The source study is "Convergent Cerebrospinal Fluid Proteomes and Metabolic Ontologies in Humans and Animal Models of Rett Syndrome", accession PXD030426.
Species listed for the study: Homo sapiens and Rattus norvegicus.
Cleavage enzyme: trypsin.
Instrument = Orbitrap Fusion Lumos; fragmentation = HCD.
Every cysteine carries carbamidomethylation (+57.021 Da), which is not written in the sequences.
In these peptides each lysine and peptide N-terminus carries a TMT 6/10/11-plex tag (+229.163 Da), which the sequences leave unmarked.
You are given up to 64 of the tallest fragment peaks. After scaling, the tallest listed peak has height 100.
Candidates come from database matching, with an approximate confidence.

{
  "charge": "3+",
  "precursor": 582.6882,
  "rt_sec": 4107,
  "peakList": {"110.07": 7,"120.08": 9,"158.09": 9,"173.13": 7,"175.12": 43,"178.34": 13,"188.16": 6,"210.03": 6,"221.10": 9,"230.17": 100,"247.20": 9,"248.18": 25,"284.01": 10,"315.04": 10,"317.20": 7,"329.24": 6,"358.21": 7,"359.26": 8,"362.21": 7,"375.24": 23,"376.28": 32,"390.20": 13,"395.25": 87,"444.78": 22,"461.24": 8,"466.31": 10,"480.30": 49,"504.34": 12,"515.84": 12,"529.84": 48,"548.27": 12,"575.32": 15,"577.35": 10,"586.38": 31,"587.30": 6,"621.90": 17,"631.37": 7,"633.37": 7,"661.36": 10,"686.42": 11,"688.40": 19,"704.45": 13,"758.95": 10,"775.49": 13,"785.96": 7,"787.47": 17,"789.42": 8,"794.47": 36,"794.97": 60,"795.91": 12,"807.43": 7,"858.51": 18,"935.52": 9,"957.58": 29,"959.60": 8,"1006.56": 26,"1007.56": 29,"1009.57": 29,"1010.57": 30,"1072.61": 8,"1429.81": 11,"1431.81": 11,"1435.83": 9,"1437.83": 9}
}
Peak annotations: 175.12 [y_1 +R]; 375.24 [y_3 +SI]; 575.32 [y_5 +AE]; 688.40 [y_6 +I]; 787.47 [y_7 +V]; 858.51 [y_8 +A]; 957.58 [y_9 +V]; 1072.61 [y_10 +D]; 317.20 [b_1 +S]; 395.25 [b_3^2 +KD]; 444.78 [b_4^2 +V]; 959.60 [b_5 +A]; 480.30 [b_5^2]; 529.84 [b_6^2 +V]; 586.38 [b_7^2 +I]; 621.90 [b_8^2 +A]; 686.42 [b_9^2 +E]; 158.09 [y_1-NH3]; 358.21 [y_3-NH3]; 230.17 [cleaved tag]
Interpretation: SKDVAVIAESIR
Est. probability: 0.99
Next best: n/a
Formula: C71[13C]8H138N18[15N]2O23
Theoretical neutral mass: 1745.0453 Da
Mass error: -1.4 ppm
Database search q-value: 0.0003
Protein's organism: Homo sapiens
Residues the ladder does not order: S10-I11